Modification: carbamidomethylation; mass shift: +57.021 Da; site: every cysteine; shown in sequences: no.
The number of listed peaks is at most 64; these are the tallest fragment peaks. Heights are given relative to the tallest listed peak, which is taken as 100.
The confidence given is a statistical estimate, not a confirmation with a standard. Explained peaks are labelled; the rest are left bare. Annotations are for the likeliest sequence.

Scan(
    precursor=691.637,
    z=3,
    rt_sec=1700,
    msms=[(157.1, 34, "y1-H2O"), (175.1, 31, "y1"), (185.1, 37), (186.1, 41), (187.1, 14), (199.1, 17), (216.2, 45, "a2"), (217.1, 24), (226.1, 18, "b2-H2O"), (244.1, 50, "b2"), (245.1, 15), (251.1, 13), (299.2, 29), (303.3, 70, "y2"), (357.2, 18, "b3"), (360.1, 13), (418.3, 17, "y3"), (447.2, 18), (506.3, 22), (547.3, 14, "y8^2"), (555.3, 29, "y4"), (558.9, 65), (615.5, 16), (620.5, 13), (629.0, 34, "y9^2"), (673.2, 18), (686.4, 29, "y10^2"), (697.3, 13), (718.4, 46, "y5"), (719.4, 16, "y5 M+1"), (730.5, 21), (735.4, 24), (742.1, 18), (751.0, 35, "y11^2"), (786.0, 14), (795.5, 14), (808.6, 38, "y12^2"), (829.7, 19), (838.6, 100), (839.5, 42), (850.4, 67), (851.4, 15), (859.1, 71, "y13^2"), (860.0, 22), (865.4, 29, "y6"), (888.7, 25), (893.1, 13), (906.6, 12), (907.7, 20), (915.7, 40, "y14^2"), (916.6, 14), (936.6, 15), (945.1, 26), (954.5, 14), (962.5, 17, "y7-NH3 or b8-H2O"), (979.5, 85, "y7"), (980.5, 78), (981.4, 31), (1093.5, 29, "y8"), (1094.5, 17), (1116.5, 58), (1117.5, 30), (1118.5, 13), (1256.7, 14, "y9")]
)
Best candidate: NELTDEDYNNFYHDKR, firm, 99%
Monoisotopic mass: 2071.8872 Da; Share of listed intensity explained: 43%; Backbone bonds with an ion: 14 of 15; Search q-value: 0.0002; Order taken from the database: N1-E2

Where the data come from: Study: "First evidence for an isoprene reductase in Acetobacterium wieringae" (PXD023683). Experimental condition: organism: enrichment culture (Acetobacterium wieringae and Comamonas sp.); material: cells; medium: H2/bicarbonate minimal medium; treatment: isoprene; time: 10 days. The digest was prepared with trypsin. MS/MS on Orbitrap Fusion Lumos, fragmentation by HCD. MS2 resolution: low (0.5 m/z tolerance).